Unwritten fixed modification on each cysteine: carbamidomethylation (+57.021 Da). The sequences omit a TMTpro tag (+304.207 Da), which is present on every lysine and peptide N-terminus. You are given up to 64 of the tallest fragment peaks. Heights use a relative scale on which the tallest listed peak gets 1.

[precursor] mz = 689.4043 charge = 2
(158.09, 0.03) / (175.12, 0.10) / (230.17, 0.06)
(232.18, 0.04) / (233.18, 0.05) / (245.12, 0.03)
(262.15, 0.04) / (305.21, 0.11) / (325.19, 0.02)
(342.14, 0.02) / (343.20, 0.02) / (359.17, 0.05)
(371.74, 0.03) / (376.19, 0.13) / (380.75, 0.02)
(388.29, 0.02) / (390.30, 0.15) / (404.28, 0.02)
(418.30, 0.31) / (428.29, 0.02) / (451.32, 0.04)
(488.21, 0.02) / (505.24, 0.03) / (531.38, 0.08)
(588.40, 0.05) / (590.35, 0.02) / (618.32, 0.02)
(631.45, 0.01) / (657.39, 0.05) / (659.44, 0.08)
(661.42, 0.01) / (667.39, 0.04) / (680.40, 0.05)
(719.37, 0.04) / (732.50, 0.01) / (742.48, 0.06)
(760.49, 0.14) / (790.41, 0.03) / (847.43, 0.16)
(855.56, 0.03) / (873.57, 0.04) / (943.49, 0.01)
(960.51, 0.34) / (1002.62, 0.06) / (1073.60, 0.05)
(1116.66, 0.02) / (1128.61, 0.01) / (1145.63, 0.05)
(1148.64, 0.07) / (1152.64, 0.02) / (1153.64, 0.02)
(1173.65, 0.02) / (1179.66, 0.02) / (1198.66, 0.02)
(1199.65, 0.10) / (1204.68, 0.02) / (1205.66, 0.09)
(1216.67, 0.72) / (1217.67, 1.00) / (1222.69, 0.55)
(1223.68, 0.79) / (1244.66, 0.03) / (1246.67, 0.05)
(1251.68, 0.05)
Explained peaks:
- y1, 175.12
- y2, 262.15
- y3, 376.19
- y4, 505.24
- y5, 618.32
- y6, 719.37
- y7, 790.41
- y8, 847.43
- y9, 960.51
- b1, 418.30
- b2, 531.38
- b3, 588.40
- b4, 659.44
- b5, 760.49
- b6, 873.57
- b7, 1002.62
- b8, 1116.66
- y1-NH3, 158.09
- y2-NH3, 245.12
- y3-NH3, 359.17
- y4-NH3, 488.21
- y9-NH3, 943.49
- b5-H2O, 742.48
- b6-H2O, 855.56
- a1, 390.30
- a4, 631.45
- a5, 732.50
- p-H2O²⁺, 680.40
- internal LGAT, 343.20
- whole tag, 305.21
Likeliest peptide: ILGATIENSR
Certainty: 99%
Mods: only the fixed ones
Formula: C53[13C]7H105N15[15N]2O19
Monoisotopic mass: 1376.7948 Da
Mass error: -0.6 ppm
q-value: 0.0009
Order not fixed by the main ion series: none

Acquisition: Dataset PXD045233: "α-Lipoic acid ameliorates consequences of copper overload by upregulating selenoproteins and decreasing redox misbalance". Material from Mus musculus was analysed. Sample conditions: strain: 3T3-L1; material: preadipocytes; method: TMTpro labelling, no fractionation. The enzyme used for digestion was trypsin. The technique used to fragment the peptides was HCD.